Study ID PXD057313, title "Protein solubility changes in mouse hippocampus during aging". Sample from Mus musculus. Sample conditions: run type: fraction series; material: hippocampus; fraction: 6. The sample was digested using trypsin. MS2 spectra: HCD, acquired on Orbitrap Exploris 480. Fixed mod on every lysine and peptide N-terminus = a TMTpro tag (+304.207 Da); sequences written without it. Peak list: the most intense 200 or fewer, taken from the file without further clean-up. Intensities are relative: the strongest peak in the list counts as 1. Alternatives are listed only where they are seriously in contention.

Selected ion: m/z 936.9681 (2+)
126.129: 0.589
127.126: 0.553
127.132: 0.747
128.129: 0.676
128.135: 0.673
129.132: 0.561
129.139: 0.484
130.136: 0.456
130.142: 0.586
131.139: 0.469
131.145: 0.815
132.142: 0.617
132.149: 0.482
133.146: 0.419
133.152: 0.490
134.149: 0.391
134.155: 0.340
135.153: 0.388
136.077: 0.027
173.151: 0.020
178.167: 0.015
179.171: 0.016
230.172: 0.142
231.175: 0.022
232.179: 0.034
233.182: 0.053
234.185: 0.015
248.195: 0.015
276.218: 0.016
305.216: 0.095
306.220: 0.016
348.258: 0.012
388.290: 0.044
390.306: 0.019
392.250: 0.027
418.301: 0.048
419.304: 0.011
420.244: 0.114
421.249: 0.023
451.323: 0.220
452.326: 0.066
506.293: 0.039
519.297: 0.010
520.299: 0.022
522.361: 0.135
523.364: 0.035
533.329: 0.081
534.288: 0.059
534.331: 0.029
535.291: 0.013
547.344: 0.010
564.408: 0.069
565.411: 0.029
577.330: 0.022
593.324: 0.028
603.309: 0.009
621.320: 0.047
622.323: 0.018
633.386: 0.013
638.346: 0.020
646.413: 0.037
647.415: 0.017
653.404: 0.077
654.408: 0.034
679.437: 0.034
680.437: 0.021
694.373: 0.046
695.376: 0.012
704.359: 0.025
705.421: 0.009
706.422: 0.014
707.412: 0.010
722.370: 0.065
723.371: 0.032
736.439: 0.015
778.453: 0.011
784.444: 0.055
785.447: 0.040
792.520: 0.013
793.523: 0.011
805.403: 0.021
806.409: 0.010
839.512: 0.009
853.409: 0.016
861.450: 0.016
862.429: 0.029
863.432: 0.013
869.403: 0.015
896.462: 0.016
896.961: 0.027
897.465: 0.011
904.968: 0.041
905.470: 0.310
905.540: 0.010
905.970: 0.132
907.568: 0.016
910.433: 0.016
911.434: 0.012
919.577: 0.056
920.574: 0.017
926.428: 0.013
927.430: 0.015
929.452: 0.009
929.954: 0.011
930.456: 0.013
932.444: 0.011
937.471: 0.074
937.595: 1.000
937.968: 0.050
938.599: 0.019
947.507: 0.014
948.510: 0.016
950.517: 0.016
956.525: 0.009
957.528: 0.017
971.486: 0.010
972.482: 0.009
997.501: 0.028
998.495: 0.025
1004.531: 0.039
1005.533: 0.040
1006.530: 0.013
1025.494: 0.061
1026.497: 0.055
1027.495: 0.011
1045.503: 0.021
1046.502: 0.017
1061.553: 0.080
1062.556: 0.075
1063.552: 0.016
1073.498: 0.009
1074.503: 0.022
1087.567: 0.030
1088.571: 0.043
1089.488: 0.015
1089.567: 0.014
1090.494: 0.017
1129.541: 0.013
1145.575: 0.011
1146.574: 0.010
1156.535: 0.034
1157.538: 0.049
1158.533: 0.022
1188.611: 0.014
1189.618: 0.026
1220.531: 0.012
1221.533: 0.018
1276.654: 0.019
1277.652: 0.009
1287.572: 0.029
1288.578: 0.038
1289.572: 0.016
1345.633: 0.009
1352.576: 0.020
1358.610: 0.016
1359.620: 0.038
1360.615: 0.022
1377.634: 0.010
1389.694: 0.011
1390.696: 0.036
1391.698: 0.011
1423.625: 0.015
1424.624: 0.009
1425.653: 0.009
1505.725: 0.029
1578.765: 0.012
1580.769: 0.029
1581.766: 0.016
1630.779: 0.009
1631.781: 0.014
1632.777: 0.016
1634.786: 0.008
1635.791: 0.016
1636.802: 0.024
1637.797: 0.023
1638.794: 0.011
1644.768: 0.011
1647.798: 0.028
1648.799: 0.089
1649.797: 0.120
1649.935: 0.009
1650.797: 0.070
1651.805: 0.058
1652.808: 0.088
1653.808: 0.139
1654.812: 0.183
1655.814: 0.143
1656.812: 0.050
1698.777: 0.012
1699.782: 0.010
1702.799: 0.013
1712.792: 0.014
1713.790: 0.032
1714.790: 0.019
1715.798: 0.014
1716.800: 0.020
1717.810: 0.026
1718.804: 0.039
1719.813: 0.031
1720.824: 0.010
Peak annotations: reporter ion 131.145; reporter ion 127.132; reporter ion 128.129; reporter ion 128.135; reporter ion 132.142; reporter ion 126.129; reporter ion 130.142; reporter ion 129.132; reporter ion 127.126; reporter ion 133.152; reporter ion 129.139; reporter ion 132.149; reporter ion 131.139; reporter ion 130.136; reporter ion 133.146; reporter ion 134.149; reporter ion 135.153; reporter ion 134.155; y1 451.323; y2 522.361; b1 420.244; tag ion 305.216; y3 653.404; y1 iso1 452.326; b4 722.370; b7-64 1025.494; b2 534.288; b7-64 iso1 1026.497; y4 784.444; b3 621.320; a4 694.373; prec-64^2 904.968; y6 iso1 1005.533; y4 iso1 785.447; a2 506.293; y6 1004.531; b9-64 iso1 1288.578; y2 iso1 523.364; y3 iso1 654.408; b8-64 1156.535; b4 iso1 723.371; y7-64 1087.567; b6-64 862.429; b9-64 1287.572; a3 593.324; a1 392.250; imm. Y 136.077; b4-18 704.359; b1 iso1 421.249; b5-64 805.403; b3 iso1 622.323; b7 iso1 1090.494; y5 iso1 948.510; b9-64 iso2 1289.572; b10-64 1358.610; tag ion iso1 306.220; b7 1089.488; b5 869.403; b6 iso1 927.430; y8-64 1188.611; y5 947.507; y6 iso2 1006.530; b6 926.428; b2 iso1 535.291; b6-64 iso1 863.432; a4 iso1 695.376; b8 1220.531; b7-64 iso2 1027.495; y10-64 1389.694; b5-64 iso1 806.409; b3-18 603.309
Hits:
1) DNSTM(+15.99)GYMMAK	high, 99%
Molecular formula: C66[13C]14H131N15[15N]4O25S3
Theoretical neutral mass: 1871.9077 Da
Precursor error: +7.5 ppm
Bond coverage: 10 of 10
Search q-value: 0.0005
Protein match: Heat shock protein HSP 90-beta (Hsp90ab1, P11499)
Measured neutral mass: 1871.922 Da